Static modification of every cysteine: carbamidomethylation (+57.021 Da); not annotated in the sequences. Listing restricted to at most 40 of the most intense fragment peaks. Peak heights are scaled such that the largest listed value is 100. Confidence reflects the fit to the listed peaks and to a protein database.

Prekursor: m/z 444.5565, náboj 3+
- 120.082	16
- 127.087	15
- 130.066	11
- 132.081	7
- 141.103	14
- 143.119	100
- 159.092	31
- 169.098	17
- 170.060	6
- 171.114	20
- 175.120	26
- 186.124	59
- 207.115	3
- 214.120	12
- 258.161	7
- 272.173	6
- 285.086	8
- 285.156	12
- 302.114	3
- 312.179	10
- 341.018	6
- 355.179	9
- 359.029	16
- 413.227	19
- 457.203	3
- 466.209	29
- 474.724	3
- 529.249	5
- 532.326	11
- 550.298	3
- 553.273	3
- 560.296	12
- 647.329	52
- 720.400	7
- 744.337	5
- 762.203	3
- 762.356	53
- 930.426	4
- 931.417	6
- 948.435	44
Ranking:
- GLNVWDSFTHR - 0.99
Modifications: none; Formula: C60H86N18O17; Mass error: +4.4 ppm; Matched intensity: 76%; Bond coverage: 9 of 10; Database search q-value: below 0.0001; Measured neutral mass: 1330.648 Da; Stretches of unproven order: G1-L2
Ions assigned: 175.120 y1 +R, 312.179 y2 +H, 413.227 y3 +T, 207.115 y3++, 560.296 y4 +F, 647.329 y5 +S, 762.356 y6 +D, 948.435 y7 +W, 474.724 y7++, 171.114 b2 +GL, 285.156 b3 +N, 930.426 y7-H2O, 931.417 y7-NH3, 466.209 y7-NH3++, 143.119 a2, 186.124 internal-NV-CO, 214.120 internal-NV, 302.114 internal-WD, 120.082 immonium F, 159.092 immonium W

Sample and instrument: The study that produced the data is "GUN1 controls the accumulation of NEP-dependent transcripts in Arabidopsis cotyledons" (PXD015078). In terms of species, the sample is from Arabidopsis thaliana. Conditions of this sample: strain: Col-0; genotype: wild type; material: seedlings (cotyledons); treatment: lincomycin; time: 6 days after sowing; extract: soluble protein fraction. Protease for the digest: trypsin. Mass spectrometer used: Q Exactive.